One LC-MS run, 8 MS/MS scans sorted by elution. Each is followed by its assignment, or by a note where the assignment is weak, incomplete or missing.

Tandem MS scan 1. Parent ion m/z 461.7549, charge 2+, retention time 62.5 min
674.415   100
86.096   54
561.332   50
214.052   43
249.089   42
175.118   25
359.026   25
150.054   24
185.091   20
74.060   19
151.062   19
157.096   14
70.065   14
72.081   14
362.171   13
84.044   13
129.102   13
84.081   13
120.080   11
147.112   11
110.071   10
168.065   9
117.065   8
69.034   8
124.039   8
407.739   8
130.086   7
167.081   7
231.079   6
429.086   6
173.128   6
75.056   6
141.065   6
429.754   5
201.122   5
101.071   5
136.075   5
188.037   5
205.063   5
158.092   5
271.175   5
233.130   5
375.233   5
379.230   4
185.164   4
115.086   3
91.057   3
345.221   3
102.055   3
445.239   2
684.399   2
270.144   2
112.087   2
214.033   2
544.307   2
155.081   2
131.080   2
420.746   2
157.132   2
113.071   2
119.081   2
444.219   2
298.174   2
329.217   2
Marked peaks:
175.118 → y1+ +R
375.233 → y3+ +SL
561.332 → y5+ +VS
674.415 → y6+ +L
249.089 → b2+ +TM[Oxidation]
362.171 → b3+ +L
158.092 → y1-NH3+
271.175 → y2-NH3+
445.239 → y4-NH3+
544.307 → y5-NH3+
185.091 → b2-CH4SO+
231.079 → b2-H2O+
298.174 → b3-CH4SO+
74.060 → a1+
429.754 → precursor-CH4SO++
173.128 → internal SL-CO
201.122 → internal SL
72.081 → V immonium
86.096 → L/I immonium
112.087 → R-NH3 immonium
Top hit: TM[Oxidation]LVSSLR
Certainty: 0.95
Lower-ranked matches: none in contention
Precursor neutral mass: 921.495 Da

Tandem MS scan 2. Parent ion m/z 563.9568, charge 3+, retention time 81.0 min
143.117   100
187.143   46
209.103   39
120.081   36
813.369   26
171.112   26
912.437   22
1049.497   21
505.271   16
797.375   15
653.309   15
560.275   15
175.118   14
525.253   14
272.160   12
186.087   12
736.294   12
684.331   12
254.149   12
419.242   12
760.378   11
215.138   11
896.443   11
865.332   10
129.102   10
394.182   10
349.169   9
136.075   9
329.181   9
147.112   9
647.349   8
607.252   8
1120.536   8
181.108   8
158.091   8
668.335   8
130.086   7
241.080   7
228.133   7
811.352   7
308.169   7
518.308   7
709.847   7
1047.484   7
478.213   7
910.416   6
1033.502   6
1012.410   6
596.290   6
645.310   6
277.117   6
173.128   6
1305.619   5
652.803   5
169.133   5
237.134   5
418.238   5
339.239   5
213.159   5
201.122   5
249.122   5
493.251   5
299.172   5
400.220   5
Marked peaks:
175.118 → y1+ +R
418.238 → y4+ +TAA
505.271 → y5+ +S
668.335 → y6+ +Y
797.375 → y7+ +E
896.443 → y8+ +V
1049.497 → y9+ +H[Oxidation]
525.253 → y9++
1120.536 → y10+ +A
596.290 → y11++ +A
1305.619 → y12+ +N
653.309 → y12++
709.847 → y13++ +I
760.378 → y14++ +T
171.112 → b2+ +GI
272.160 → b3+ +T
158.091 → y1-NH3+
254.149 → b3-H2O+
143.117 → a2+
186.087 → internal NA
187.143 → internal IT-CO
215.138 → internal IT
228.133 → internal IN
299.172 → internal INA
329.181 → internal TIN
400.220 → internal TINA
136.075 → Y immonium
Top hit: GITINAAH[Oxidation]VEYSTAAR
Certainty: 0.65
Lower-ranked matches: none in contention
Precursor neutral mass: 1688.849 Da

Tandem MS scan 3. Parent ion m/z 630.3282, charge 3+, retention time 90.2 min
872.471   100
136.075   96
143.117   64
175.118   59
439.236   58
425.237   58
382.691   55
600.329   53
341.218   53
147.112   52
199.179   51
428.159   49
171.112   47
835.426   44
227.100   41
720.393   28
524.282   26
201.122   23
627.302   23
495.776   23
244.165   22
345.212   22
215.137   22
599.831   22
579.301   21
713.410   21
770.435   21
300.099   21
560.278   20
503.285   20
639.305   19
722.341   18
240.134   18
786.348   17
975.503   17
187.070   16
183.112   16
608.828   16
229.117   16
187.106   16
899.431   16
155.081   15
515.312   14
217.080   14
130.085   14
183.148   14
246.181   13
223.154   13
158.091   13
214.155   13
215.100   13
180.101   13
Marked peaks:
175.118 → y1+ +R
524.282 → y4+ +TTF
639.305 → y5+ +D
786.348 → y6+ +M[Oxidation]
899.431 → y7+ +L
171.112 → b2+ +AV
579.301 → b5+ +RN[Deamidated]H
382.691 → b7++ +QG
439.236 → b8++ +L
495.776 → b9++ +L
158.091 → y1-NH3+
722.341 → y6-CH4SO+
835.426 → y7-CH4SO+
143.117 → a2+
Top hit: AVRN[Deamidated]HQGLLLM[Oxidation]DTTFR
Certainty: 0.90
Lower-ranked matches: none in contention
Precursor neutral mass: 1887.963 Da

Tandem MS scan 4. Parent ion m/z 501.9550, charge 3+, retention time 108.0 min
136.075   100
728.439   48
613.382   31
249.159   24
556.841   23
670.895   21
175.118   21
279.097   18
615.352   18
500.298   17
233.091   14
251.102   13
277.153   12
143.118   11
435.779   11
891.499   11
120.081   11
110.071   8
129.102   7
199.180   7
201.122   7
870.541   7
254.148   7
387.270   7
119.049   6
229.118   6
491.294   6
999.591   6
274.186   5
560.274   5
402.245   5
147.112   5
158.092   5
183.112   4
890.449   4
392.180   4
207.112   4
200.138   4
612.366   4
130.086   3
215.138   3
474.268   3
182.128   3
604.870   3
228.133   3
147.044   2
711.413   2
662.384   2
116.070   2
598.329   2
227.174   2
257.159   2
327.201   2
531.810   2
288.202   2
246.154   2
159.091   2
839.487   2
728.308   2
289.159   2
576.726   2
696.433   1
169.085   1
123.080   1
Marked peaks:
175.118 → y1+ +R
274.186 → y2+ +V
387.270 → y3+ +I
728.439 → y6+ +NIN
870.541 → y7+ +K[Methyl]
435.779 → y7++
999.591 → y8+ +E
500.298 → y8++
556.841 → y9++ +L
613.382 → y10++ +L
670.895 → y11++ +D
279.097 → b2+ +YD
392.180 → b3+ +L
158.092 → y1-NH3+
257.159 → y2-NH3+
711.413 → y6-NH3+
491.294 → y8-H2O++
604.870 → y10-NH3++
662.384 → y11-NH3++
251.102 → a2+
199.180 → internal LL-CO
200.138 → internal NI-CO
201.122 → internal DL-CO
227.174 → internal LL
228.133 → internal NI
229.118 → internal DL
327.201 → internal NIV
136.075 → Y immonium
Top hit: YDLLEK[Methyl]NINIVR
Certainty: 0.85
Lower-ranked matches: YDLLEK[Methyl]INNIVR - 0.05
These differ by one swap of neighbours.
Precursor neutral mass: 1502.843 Da

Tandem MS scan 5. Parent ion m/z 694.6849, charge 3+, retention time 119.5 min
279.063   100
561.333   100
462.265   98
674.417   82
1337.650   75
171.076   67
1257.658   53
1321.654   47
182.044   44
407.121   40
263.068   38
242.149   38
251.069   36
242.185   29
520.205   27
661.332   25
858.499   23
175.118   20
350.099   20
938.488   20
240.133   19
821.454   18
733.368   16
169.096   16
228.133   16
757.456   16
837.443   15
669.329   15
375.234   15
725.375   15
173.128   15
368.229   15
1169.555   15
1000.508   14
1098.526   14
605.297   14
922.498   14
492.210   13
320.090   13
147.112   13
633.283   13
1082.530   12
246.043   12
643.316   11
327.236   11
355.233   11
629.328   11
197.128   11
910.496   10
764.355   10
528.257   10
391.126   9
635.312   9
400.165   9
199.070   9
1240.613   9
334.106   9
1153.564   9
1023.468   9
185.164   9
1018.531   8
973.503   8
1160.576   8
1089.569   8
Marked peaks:
175.118 → y1+ +R
375.234 → y3+ +SL
462.265 → y4+ +S
561.333 → y5+ +V
674.417 → y6+ +L
821.454 → y7+ +M[Oxidation]
922.498 → y8+ +T
1082.530 → y9+ +C[Carbamidomethyl]
1153.564 → y10+ +A
1321.654 → y12+ +PA
661.332 → y12++
725.375 → y13++ +K
279.063 → b2+ +DM[Dioxidation]
350.099 → b3+ +A
407.121 → b4+ +G
520.205 → b5+ +L
633.283 → b6+ +L
1000.508 → b10+
757.456 → y7-CH4SO+
858.499 → y8-CH4SO+
1018.531 → y9-CH4SO+
1089.569 → y10-CH4SO+
1257.658 → y12-CH4SO+
629.328 → y12-CH4SO++
251.069 → a2+
492.210 → a5+
605.297 → a6+
169.096 → internal PA
240.133 → internal PAA
242.149 → internal AGL
242.185 → internal LK
355.233 → internal AGLL
368.229 → internal KPAA
400.165 → internal PAAC[Carbamidomethyl]
Top hit: DM[Dioxidation]AGLLKPAAC[Carbamidomethyl]TM[Oxidation]LVSSLR
Certainty: 0.85
Lower-ranked matches: none in contention
Precursor neutral mass: 2081.033 Da

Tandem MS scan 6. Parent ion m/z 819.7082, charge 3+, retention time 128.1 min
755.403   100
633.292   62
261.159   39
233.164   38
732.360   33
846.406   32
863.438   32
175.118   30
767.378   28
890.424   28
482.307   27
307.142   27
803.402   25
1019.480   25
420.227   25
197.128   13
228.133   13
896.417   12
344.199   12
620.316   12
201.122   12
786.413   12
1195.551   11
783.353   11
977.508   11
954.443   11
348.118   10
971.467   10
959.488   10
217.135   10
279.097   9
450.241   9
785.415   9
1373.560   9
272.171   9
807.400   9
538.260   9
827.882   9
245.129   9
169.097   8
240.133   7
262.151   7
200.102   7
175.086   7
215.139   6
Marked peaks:
307.142 → y2+ +C[Carbamidomethyl]K
420.227 → y3+ +L
896.417 → y7+
1373.560 → y11+
200.102 → b2+ +QA
450.241 → b4+ +IH
767.378 → b7+ +PGY
971.467 → b9+ +GF
954.443 → b9-NH3+
Top hit: QAIHPGYGFLSENM[Oxidation]EFAELC[Carbamidomethyl]K
Certainty: 0.90
Lower-ranked matches: none in contention
Precursor neutral mass: 2456.103 Da

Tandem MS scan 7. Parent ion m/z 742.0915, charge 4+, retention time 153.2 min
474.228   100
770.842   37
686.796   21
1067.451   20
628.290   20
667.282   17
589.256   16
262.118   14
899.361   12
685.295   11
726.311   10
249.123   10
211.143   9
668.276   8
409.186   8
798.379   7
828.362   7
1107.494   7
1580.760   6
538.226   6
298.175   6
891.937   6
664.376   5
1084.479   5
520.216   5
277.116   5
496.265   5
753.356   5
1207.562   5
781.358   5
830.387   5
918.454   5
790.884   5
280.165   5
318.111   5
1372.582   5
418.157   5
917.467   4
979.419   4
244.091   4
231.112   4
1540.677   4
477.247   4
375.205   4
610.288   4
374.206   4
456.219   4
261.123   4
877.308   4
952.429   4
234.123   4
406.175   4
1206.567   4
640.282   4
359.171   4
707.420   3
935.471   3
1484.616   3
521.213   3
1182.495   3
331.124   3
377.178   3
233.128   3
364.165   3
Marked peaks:
377.178 → y3+ +SDR
474.228 → y4+ +P
589.256 → y5+ +D
726.311 → y6+ +H
877.308 → y7+ +C[Trioxidation]
1372.582 → y11+
686.796 → y11++
1540.677 → y13+ +PA
770.842 → y13++
828.362 → y14++ +D
979.419 → y17++ +SSQ
1084.479 → y19++ +PL
277.116 → b2+ +EF
538.226 → b4+ +FN
685.295 → b5+ +F
798.379 → b6+ +L
359.171 → y3-H2O+
456.219 → y4-H2O+
406.175 → b3-H2O+
520.216 → b4-H2O+
667.282 → b5-H2O+
668.276 → b5-NH3+
781.358 → b6-NH3+
249.123 → a2+
211.143 → internal LP
234.123 → internal FN-CO
244.091 → internal QD
262.118 → internal FN
280.165 → internal PLS-H2O
298.175 → internal PLS
331.124 → internal SQD
409.186 → internal FFN
418.157 → internal SSQD
628.290 → internal PLSSQD
664.376 → internal PAPIRE
Top hit: EFFNFLPLSSQDPAPIREC[Trioxidation]HDPSDR
Certainty: 0.90
Lower-ranked matches: none in contention
Precursor neutral mass: 2964.337 Da

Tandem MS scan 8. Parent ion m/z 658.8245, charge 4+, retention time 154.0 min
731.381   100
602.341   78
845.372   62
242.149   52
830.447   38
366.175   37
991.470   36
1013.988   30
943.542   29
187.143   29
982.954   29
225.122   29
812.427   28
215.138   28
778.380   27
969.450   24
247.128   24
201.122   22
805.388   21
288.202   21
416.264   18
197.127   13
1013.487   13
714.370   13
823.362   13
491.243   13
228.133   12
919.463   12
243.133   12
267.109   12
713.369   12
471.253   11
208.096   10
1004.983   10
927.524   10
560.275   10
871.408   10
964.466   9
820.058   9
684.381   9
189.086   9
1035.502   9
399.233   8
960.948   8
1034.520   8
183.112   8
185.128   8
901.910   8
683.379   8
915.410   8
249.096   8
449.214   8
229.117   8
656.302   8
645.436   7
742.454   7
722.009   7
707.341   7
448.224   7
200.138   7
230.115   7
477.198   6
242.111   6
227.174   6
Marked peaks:
288.202 → y2+ +LR
416.264 → y3+ +Q
602.341 → y4+ +W
731.381 → y5+ +E
830.447 → y6+ +V
943.542 → y7+ +L
915.410 → y15++
1013.487 → y17++ +PV
242.149 → b2+ +LQ
845.372 → b15++
901.910 → b16++ +L
399.233 → y3-NH3+
713.369 → y5-H2O+
714.370 → y5-NH3+
812.427 → y6-H2O+
1004.983 → y17-NH3++
225.122 → b2-NH3+
183.112 → internal VT-H2O
187.143 → internal IT-CO
197.127 → internal PV
200.138 → internal QV-CO
201.122 → internal VT
215.138 → internal IT
228.133 → internal QV
229.117 → internal VE
249.096 → internal EH-H2O
267.109 → internal EH
366.175 → internal VEH
1013.988 → y17++ M+1
Top hit: LQVEHPVTEMITGTDLVEWQLR plus a calcium ion in place of two protons (+37.947 Da), site not determined
Certainty: 0.40
Lower-ranked matches: none in contention
Precursor neutral mass: 2631.269 Da

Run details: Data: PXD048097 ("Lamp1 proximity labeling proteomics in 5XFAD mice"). Origin (species): Mus musculus. Peptides were produced with trypsin as the protease. Spectra from Q Exactive, fragmentation method HCD.